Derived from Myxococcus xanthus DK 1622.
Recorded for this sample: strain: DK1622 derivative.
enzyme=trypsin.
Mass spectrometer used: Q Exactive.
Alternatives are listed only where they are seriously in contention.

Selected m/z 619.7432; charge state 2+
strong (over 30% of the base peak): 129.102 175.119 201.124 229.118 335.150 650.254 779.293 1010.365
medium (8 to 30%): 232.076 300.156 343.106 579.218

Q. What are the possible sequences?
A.
* VEAC(+57.02)EAEDC(+57.02)R (prob. 99%)

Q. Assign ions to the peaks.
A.
y1 175.12
y2 335.15
y4 579.22
y5 650.25
y6 779.29
y8 1010.37
b2 229.12
b3 300.16
a2 201.12
internal AC(+57.02) 232.08

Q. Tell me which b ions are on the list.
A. b2 and b3.

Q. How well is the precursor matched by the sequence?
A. With a calculated m/z of 619.7424, the error comes to +1.2 ppm.